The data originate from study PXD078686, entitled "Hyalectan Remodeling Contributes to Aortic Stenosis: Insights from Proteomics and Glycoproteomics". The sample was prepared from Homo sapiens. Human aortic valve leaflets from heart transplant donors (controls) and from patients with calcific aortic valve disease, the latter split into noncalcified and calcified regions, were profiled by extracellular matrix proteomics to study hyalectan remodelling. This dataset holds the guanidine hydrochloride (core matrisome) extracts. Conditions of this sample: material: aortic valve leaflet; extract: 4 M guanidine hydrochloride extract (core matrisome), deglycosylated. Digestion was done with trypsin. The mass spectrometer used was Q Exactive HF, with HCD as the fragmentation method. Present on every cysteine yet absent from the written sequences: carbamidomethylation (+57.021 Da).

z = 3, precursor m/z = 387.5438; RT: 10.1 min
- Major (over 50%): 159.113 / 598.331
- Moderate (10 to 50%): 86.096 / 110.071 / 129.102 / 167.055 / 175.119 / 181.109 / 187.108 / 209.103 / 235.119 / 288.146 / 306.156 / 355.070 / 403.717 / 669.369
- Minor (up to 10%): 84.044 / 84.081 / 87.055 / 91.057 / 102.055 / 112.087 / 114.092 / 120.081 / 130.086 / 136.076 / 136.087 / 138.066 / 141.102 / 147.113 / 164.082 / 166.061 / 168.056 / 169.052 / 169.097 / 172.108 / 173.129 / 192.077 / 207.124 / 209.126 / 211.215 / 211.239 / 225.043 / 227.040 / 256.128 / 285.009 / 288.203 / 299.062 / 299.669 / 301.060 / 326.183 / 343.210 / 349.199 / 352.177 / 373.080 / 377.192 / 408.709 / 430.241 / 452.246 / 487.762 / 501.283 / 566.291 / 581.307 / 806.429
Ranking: {"SVAPHAPASPAR": "99%"}
Modified residues: none
Mass error: -0.2 ppm
Explained intensity: 69%
Backbone bonds with an ion: 9 of 11
From protein: Apolipoprotein A-V (APOA5, Q6Q788)
Position in protein: 212-223
Organism: Homo sapiens
Observed mass: 1159.610 Da
Order not shown by the fragments: S1-V2, P10-A11
Peak assignments: {"Imm-H": 110.071, "Imm-R-NH3": 112.087, "a2": 159.113, "b2-H2O": 169.097, "y3^2": 172.108, "y1": 175.119, "int HA-CO": 181.109, "b2": 187.108, "int PH-CO": 207.124, "int HA": 209.103, "int PH": 235.119, "int PAS": 256.128, "y6^2": 299.669, "int APH": 306.156, "y3-NH3": 326.183, "y3": 343.210, "int APHA": 377.192, "y8^2": 403.717, "y4": 430.241, "y9^2": 452.246, "y10^2": 487.762, "y5": 501.283, "y6-NH3": 581.307, "y6": 598.331, "y7": 669.369, "y8": 806.429}